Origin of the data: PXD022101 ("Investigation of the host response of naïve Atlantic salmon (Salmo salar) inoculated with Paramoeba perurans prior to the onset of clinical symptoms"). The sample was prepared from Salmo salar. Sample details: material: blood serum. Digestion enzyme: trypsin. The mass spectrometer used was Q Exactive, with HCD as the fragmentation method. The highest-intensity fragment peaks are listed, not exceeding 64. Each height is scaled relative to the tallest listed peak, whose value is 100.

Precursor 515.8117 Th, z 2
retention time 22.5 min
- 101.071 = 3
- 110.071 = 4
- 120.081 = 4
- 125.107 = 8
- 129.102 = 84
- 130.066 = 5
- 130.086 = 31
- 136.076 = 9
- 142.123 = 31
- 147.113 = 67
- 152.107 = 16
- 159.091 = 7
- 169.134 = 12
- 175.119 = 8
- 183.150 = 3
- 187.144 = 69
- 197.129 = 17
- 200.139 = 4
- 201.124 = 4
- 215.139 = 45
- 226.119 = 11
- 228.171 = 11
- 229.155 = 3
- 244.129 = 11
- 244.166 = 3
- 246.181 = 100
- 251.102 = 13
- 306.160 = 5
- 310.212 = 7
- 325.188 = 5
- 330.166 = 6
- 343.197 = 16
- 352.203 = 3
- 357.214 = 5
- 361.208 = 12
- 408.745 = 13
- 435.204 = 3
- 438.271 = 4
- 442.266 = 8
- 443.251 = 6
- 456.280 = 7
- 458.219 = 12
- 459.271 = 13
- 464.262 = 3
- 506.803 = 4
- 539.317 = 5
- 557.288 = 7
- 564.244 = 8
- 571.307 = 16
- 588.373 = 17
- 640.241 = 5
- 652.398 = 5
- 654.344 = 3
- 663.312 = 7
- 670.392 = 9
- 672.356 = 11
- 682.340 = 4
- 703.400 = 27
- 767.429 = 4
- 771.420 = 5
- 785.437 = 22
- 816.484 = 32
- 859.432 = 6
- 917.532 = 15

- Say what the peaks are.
  147.113 y1 +K
246.181 y2 +V
361.208 y3 +D
588.373 y5 +KV
703.400 y6 +D
352.203 y6++
816.484 y7 +L
408.745 y7++
917.532 y8 +T
459.271 y8++
215.139 b2 +LT
443.251 b4 +LD
785.437 b7 +KVD
129.102 y1-H2O
130.086 y1-NH3
228.171 y2-H2O
229.155 y2-NH3
343.197 y3-H2O
442.266 y4-H2O
197.129 b2-H2O
310.212 b3-H2O
652.398 b6-H2O
767.429 b7-H2O
187.144 a2
506.803 p-H2O++
244.129 int(DK)
330.166 int(TLD)
357.214 int(LDK)
456.280 int(LDKV)

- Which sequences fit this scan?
  LTLDKVDVK
Estimated confidence: 99%
Alternative assignments: n/a